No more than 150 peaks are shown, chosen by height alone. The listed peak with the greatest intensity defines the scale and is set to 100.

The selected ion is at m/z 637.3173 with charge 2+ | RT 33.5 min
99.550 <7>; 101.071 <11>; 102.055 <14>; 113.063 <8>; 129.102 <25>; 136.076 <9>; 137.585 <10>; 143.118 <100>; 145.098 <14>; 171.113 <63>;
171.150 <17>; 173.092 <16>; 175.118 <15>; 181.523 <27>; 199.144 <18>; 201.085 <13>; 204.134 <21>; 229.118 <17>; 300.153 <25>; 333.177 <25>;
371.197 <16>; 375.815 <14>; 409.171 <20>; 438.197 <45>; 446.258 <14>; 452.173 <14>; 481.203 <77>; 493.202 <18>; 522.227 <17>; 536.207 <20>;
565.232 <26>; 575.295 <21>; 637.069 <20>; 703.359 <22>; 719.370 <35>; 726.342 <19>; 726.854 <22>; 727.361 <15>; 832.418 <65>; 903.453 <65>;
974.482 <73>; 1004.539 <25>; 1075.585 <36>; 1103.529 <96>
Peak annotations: 204.134 = y(2) | 333.177 = y(3) | 446.258 = y(4) | 575.295 = y(5) | 703.359 = y(6) | 832.418 = y(7) | 903.453 = y(8) | 974.482 = y(9) | 1103.529 = y(10) | 171.113 = b(2) | 300.153 = b(3) | 371.197 = b(4) | 129.102 = y(1)-H2O | 143.118 = a(2) | 173.092 = int EA-CO | 201.085 = int EA | 229.118 = int VE | 101.071 = Q immonium | 102.055 = E immonium
Peptide call: AVEAAEQELEGK (confidence 0.99)
Modified residues: none | Molecular formula: C53H88N14O22 | Calculated mass: 1272.6198 Da | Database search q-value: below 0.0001 | From protein: Utp14 (TGME49_205500, S8GN30) | Residues: 706-717 | Protein's organism: Toxoplasma gondii | Measured neutral mass: 1272.620 Da | Order not shown by the fragments: A1-V2, G11-K12

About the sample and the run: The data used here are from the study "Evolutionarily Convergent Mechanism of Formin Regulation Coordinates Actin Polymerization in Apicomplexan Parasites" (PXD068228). Source species: Toxoplasma gondii ME49. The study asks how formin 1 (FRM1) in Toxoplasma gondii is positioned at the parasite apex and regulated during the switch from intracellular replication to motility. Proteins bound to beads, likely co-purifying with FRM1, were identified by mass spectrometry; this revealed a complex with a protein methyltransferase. Experimental condition: strain: ME49; extract: in-gel tryptic digest. The proteins had been digested by trypsin. The spectra were recorded on Orbitrap Eclipse.